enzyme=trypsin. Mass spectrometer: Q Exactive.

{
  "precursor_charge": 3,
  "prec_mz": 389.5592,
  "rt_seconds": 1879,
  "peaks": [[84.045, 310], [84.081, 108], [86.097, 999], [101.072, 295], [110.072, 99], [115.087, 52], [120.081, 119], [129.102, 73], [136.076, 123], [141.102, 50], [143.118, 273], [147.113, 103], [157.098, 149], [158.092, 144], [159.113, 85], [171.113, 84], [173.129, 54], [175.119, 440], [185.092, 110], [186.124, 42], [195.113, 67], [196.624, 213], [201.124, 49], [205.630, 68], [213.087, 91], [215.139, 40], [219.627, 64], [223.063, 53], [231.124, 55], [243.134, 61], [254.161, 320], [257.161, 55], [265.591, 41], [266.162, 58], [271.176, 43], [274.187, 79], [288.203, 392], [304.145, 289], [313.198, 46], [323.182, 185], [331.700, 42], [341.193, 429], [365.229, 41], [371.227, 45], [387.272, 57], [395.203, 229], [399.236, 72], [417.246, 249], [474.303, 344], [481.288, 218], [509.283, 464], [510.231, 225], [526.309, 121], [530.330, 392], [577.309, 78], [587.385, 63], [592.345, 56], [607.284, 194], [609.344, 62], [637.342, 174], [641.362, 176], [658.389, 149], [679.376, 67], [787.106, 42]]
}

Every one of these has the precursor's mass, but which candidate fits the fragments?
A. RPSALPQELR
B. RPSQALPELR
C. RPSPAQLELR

The answer is RPSPAQLELR, option C. The b and y ion matches total 5 for A, 5 for B and 10 for C.

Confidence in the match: 99%
Fragment ions: {"E-H2O immonium": 84.045, "L/I immonium": 86.097, "Q immonium": 101.072, "internal PS-CO": 157.098, "y(1)-NH3": 158.092, "y(1)": 175.119, "internal PS": 185.092, "internal LE-CO": 215.139, "b(4) 2+": 219.627, "internal LE": 243.134, "b(2)": 254.161, "y(2)-NH3": 271.176, "y(2)": 288.203, "a(3)": 313.198, "b(3)-H2O": 323.182, "b(3)": 341.193, "y(3)-H2O": 399.236, "y(3)": 417.246, "a(5)": 481.288, "b(5)": 509.283, "y(4)": 530.330, "a(6)": 609.344, "b(6)": 637.342, "y(5)-NH3": 641.362, "y(5)": 658.389}